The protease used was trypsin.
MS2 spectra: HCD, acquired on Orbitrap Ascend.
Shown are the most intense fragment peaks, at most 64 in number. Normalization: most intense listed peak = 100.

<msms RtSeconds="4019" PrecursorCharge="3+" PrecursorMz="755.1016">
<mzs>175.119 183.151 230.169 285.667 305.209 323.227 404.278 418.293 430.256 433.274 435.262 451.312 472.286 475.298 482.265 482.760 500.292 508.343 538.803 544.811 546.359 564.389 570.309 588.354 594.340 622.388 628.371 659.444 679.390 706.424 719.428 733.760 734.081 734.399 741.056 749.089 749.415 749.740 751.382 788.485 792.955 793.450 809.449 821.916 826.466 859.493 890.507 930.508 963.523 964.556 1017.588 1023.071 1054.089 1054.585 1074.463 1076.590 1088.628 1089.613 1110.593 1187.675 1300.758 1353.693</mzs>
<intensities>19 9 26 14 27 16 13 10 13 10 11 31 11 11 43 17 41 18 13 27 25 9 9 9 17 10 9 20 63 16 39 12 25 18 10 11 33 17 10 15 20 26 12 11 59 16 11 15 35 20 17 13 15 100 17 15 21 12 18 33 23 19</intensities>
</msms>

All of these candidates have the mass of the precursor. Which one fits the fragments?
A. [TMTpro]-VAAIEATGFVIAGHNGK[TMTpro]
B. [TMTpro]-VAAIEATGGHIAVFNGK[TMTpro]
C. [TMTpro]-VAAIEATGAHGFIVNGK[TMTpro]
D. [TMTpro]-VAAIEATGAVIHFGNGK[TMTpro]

D = [TMTpro]-VAAIEATGAVIHFGNGK[TMTpro]. Per candidate, the matched b and y ions number 10 for A, 10 for B, 12 for C and 20 for D.

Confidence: secure
Peaks accounted for: b_1 404.28, y_1 451.31, y_6++ 482.27, y_2 508.34, y_7++ 538.80, b_3 546.36, y_8++ 588.35, y_3 622.39, b_4 659.44, b_12++ 719.43, precursor-H2O+++ 749.09, b_5 788.49, b_13++ 792.96, b_13++ isotope 793.45, y_5-NH3 809.45, y_5 826.47, y_14++ 859.49, y_16++ 930.51, y_6 963.52, b_8 1017.59, b_9 1088.63, b_10 1187.68, b_11 1300.76